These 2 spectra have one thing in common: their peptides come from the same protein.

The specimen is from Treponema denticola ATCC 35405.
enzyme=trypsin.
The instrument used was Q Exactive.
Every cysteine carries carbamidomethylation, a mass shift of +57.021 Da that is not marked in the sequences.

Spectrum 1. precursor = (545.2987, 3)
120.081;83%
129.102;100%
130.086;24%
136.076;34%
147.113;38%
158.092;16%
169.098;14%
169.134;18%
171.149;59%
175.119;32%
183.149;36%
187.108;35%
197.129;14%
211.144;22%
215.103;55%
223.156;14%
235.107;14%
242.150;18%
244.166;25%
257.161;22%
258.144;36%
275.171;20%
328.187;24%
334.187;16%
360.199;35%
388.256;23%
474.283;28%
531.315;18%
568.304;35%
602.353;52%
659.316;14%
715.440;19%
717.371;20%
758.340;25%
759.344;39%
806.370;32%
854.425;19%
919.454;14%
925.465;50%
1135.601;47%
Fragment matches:
120.08,imm. F
129.10,y1-H2O
130.09,y1-NH3
147.11,y1
257.16,y2-H2O
258.14,y2-NH3
275.17,y2
328.19,internal IAE[Methyl]
388.26,y3
531.32,y4
602.35,y5
659.32,b7-H2O
715.44,y6
806.37,b8
919.45,b9
Rank 1: GGDFTKAEIIAE[Methyl]LQK
ID confidence: 0.90

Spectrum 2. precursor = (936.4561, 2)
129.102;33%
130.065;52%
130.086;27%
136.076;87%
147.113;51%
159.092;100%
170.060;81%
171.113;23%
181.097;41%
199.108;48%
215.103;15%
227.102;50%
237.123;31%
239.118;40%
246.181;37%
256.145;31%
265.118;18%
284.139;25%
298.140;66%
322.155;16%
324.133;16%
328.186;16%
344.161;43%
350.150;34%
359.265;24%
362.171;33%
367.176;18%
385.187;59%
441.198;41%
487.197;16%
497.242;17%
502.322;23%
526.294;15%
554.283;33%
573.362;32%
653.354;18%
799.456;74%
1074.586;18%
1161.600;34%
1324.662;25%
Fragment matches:
129.10,y1-H2O
130.09,y1-NH3
136.08,imm. Y
147.11,y1
159.09,imm. W
171.11,internal PT-CO
181.10,internal PT-H2O
199.11,internal PT
215.10,internal AE[Methyl]
227.10,internal PE
237.12,internal TY-CO
246.18,y2
256.15,a2
265.12,internal TY
284.14,b2
298.14,internal PEA
328.19,internal AE[Methyl]L
344.16,internal PTY-H2O
359.27,y3
362.17,internal PTY
367.18,b3-H2O
385.19,b3
441.20,internal PEAE[Methyl]
502.32,y4
554.28,internal PEAE[Methyl]L
573.36,y5
653.35,internal PEAE[Methyl]LV
799.46,y7
1161.60,y11
1324.66,y12
Rank 1: WPTYYSSSTPEAE[Methyl]LVK
ID confidence: 0.90

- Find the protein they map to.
  Outer membrane hemin-binding protein A (TDE_2056, Q73L10).

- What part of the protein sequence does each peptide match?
  WPTYYSSSTPEAELVK (188-203), GGDFTKAEIIAELQK (262-276).

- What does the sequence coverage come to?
  Coverage: 31 of 403 residues, 8%.